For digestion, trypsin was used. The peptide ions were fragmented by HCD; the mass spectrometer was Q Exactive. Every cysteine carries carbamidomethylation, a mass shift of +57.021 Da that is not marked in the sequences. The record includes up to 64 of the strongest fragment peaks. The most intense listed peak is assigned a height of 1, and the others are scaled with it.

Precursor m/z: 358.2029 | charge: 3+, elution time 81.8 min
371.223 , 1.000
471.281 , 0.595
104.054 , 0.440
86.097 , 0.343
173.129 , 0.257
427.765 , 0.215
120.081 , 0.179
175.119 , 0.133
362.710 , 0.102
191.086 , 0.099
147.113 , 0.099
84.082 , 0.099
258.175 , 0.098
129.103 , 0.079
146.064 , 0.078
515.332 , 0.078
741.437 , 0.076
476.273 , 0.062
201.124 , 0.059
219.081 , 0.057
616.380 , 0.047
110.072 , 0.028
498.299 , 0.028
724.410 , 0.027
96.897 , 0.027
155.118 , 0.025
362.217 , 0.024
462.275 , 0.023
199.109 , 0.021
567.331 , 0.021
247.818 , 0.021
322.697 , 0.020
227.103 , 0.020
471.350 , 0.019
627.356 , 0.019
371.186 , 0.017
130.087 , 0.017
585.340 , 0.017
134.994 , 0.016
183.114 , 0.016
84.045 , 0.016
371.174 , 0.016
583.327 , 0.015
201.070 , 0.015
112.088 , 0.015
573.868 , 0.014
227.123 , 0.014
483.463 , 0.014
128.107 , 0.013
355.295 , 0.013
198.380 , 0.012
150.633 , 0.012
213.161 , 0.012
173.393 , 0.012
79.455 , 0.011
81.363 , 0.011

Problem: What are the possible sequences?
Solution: MSIPEALRR
Chance of being right: 99%

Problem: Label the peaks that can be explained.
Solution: {"imm E-H2O": 84.045, "imm L/I": 86.097, "imm M": 104.054, "imm R-NH3": 112.088, "int SI-CO": 173.129, "y1": 175.119, "int SI-H2O": 183.114, "a2": 191.086, "int PE-CO": 199.109, "b2-H2O": 201.070, "int SI": 201.124, "b2": 219.081, "int PE": 227.103, "y6+++": 247.818, "y4++": 258.175, "y5++": 322.697, "y6-H2O++": 362.217, "y6-NH3++": 362.710, "y6++": 371.223, "y7++": 427.765, "y8-H2O++": 462.275, "y8++": 471.281, "y5-NH3": 627.356, "y6-NH3": 724.410, "y6": 741.437}